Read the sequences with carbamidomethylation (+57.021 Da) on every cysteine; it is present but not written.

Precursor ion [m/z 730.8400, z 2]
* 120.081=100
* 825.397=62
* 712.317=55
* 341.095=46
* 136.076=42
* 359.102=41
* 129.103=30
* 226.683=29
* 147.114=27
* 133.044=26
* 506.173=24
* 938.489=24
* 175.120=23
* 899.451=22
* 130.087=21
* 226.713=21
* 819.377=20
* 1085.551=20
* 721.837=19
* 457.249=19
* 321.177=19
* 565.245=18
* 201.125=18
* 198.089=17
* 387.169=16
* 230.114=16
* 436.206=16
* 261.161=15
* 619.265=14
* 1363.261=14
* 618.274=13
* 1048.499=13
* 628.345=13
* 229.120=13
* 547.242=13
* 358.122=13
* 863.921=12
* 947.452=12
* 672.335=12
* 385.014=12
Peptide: QSCFIIFEDSSK
ID confidence: 0.99
Competing matches: none
Modifications: only the fixed ones
Elemental formula: C64H97N15O22S
Monoisotopic mass: 1459.6653 Da
Precursor mass error: +0.1 ppm
Intensity explained: 61%
Source protein: Metal-response element-binding transcription factor 2 (MTF2, Q9Y483)
Species: Homo sapiens
Measured neutral mass: 1459.665 Da
Peak labels:
* 120.081=100 imm(F)
* 825.397=62 y7
* 712.317=55 y6
* 341.095=46 none
* 136.076=42 none
* 359.102=41 b3-NH3
* 129.103=30 y1-H2O
* 226.683=29 none
* 147.114=27 y1
* 133.044=26 imm(C(cam))
* 506.173=24 b4-NH3
* 938.489=24 y8
* 175.120=23 none
* 899.451=22 none
* 130.087=21 y1-NH3
* 226.713=21 none
* 819.377=20 none
* 1085.551=20 y9
* 721.837=19 precursor-H2O²⁺
* 457.249=19 none
* 321.177=19 y3
* 565.245=18 y5
* 201.125=18 none
* 198.089=17 b2-H2O
* 387.169=16 none
* 230.114=16 none
* 436.206=16 y4
* 261.161=15 int. FI
* 619.265=14 b5-NH3
* 1363.261=14 none
* 618.274=13 b5-H2O
* 1048.499=13 none
* 628.345=13 none
* 229.120=13 none
* 547.242=13 y5-H2O
* 358.122=13 b3-H2O
* 863.921=12 none
* 947.452=12 none
* 672.335=12 none
* 385.014=12 none

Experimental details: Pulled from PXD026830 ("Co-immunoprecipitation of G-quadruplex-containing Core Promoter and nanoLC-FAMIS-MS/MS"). Sample: Homo sapiens. The study asks how G-quadruplex structures in core promoter DNA influence transcription by identifying nuclear proteins that bind a biotin-labeled G4-forming core promoter DNA. Pull-downs with HEK293T nuclear extract were done with or without the G4-stabilizing ligand TMPyP4 (20 µM). Sample conditions: strain: HEK293T; material: nuclear extract; extract: pull-down with biotinylated G4-containing core promoter DNA; treatment: TMPyP4; dose: 20 µM. The digestion used trypsin. Note that the data were acquired on Orbitrap Exploris 480 with HCD fragmentation.